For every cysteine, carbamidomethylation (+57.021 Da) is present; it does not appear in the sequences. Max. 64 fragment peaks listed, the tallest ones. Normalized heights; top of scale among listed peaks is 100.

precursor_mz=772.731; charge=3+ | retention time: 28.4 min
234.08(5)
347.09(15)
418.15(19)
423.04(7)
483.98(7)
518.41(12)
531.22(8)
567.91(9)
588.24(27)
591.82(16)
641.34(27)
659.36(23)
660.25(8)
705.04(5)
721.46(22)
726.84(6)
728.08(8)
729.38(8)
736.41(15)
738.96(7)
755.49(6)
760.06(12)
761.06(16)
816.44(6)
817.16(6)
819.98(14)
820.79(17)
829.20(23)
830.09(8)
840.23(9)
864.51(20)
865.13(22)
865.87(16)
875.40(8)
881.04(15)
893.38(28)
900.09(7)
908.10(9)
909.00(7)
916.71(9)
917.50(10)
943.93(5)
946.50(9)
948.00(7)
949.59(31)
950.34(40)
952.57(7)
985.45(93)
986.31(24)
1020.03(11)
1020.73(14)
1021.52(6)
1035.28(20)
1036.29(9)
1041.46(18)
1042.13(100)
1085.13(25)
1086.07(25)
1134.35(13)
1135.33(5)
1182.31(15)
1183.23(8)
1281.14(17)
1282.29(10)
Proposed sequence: VAELAGDAIDNIVCSEAGLALSK
How sure: almost certain, 99%
Alternatives: nothing close
Modifications: only the fixed ones
Chemical formula: C98H166N26O36S
Monoisotopic mass: 2315.1679 Da
Share of listed intensity explained: 56%
Precursor neutral mass: 2315.171 Da
Order not shown by the fragments: V1-L4, G6-I9, D10-I12, S15-E16, S22-K23
Marked peaks: y2 = 234.08, y3 = 347.09, y4 = 418.15, y10^2+ = 518.41, y5 = 531.22, y11^2+ = 567.91, y6 = 588.24, b12^2+ = 591.82, b13^2+ or y7-H2O = 641.34, y7 = 659.36, y7 iso1 = 660.25, b14^2+ = 721.46, y14^2+ = 738.96, b16^2+ = 829.20, b9 = 840.23, b17^2+ = 865.13, y9 = 875.40, b18^2+ = 893.38, y18^2+ = 916.71, b19^2+ = 950.34, y19^2+ = 952.57, b20^2+ = 985.45, y10 = 1035.28, y10 iso1 = 1036.29, b21^2+ = 1042.13, y11 = 1134.35, y11 iso1 = 1135.33

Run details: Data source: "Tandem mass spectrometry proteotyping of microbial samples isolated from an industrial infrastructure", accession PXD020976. For digestion, trypsin was used. Mass spectrometer: LTQ Orbitrap. Fragment m/z values are accurate only to about 0.5.